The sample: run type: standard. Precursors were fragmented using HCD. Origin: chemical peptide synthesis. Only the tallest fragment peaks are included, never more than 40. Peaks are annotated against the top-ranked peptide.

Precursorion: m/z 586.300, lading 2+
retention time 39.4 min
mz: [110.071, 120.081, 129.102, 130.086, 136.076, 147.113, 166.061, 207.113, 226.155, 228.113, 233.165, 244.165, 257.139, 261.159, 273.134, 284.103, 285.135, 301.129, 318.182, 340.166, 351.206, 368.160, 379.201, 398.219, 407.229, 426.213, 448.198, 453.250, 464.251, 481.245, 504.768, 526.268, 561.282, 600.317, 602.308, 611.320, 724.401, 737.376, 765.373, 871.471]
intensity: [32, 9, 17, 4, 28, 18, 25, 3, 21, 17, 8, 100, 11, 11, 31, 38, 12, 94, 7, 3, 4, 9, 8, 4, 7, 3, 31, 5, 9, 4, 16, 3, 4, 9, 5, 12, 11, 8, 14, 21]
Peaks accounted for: imm(H) (110.07) | imm(F) (120.08) | y1-H2O (129.10) | y1-NH3 (130.09) | imm(Y) (136.08) | y1 (147.11) | y2-H2O (226.16) | FL-CO internal (233.17) | y2 (244.17) | HF-CO internal (257.14) | FL internal (261.16) | a2 (273.13) | HF internal (285.14) | b2 (301.13) | LFG internal (318.18) | FGY internal (368.16) | HFL internal (398.22) | y3 (407.23) | b3 (448.20) | y4 (464.25) | LFGY internal (481.25) | y8^2 (504.77) | b4 (561.28) | y5 (611.32) | y6 (724.40) | a6 (737.38) | b6 (765.37) | y7 (871.47)
Leading candidate: YHFLFGYPK [almost certain]
Mods: none
Chemical formula: C61H78N12O12
Residues the ladder does not order: none